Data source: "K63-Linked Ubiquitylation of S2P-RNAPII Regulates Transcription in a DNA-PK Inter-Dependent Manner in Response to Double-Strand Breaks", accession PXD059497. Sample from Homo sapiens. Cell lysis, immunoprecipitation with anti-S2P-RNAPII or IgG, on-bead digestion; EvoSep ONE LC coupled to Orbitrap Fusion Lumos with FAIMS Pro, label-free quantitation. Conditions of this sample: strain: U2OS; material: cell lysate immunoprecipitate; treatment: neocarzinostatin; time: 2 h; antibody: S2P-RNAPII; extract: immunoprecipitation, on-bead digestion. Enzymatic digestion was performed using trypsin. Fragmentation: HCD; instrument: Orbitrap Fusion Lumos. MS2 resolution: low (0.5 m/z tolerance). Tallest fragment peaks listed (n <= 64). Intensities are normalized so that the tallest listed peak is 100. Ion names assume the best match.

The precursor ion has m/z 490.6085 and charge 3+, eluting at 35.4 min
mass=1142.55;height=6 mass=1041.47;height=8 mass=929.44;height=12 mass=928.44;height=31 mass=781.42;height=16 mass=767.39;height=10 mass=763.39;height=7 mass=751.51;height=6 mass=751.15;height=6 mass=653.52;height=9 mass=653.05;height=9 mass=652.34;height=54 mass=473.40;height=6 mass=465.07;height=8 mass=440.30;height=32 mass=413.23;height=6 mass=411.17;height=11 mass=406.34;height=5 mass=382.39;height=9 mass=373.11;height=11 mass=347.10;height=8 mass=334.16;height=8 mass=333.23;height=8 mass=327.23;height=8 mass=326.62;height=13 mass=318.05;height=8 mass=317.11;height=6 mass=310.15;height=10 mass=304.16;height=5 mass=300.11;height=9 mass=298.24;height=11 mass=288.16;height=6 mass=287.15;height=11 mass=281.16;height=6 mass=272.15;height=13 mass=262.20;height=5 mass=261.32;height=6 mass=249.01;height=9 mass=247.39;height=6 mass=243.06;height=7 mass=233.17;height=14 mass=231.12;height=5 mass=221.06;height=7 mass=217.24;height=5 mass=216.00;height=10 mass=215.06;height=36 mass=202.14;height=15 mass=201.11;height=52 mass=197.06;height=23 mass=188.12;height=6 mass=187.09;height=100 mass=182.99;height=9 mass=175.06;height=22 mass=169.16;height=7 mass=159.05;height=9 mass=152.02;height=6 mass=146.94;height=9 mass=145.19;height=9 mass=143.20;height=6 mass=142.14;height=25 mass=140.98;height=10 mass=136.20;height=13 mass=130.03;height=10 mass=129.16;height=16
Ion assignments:
152.02 → y2^2+
175.06 → y1
187.09 → a2
197.06 → b2-H2O
215.06 → b2
310.15 → b3-H2O or y7^3+
326.62 → y5^2+
382.39 → y6-H2O^2+
411.17 → b4-H2O
440.30 → y3
652.34 → y5
763.39 → y6-H2O
781.42 → y6
928.44 → y7
929.44 → y7 isotope
1041.47 → y8
1142.55 → y9
Best hit: ITLTLFEPDHKR
Estimated confidence: 0.99
Modified residues: none
Theoretical neutral mass: 1468.8038 Da
Backbone bonds with an ion: 9 of 11
Protein: Ubinuclein-1 (UBN1, Q9NPG3)
Species: Homo sapiens
Residues whose order the peaks leave open: I1-T2, P8-D9